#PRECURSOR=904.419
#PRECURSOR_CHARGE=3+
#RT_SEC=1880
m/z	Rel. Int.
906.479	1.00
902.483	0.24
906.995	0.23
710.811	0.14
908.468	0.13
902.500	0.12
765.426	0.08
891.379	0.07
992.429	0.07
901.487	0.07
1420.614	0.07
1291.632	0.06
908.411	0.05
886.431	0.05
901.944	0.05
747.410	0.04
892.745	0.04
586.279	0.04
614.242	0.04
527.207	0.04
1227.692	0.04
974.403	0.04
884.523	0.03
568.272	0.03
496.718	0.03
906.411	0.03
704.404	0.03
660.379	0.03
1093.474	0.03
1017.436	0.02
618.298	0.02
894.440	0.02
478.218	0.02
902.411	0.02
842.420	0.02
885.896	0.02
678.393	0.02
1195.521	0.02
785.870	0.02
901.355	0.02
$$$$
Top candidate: IHNISLSPANEDPETTTGNNQDSEK (strong, 90%)
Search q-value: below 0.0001
Precursor neutral mass: 2710.235 Da
Ion assignments:
478.218: y4
891.379: y8
992.429: y9
496.718: y9++
1093.474: y10
1420.614: y13
710.811: y13++
1017.436: y19++
678.393: b6
765.426: b7
1291.632: b12
660.379: b6-H2O
747.410: b7-H2O
901.944: b17-H2O++
902.411: b17-NH3++
527.207: int PANED

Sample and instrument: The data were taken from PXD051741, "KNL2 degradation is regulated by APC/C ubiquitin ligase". The analysed material came from Arabidopsis thaliana. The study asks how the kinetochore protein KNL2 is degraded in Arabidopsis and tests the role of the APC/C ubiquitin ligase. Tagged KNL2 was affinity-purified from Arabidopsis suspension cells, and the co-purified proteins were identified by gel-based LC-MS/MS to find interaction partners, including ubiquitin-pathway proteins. Sample conditions: extract: IgG bead affinity purification, in-gel tryptic digest. Enzyme: trypsin. The instrument used was maXis.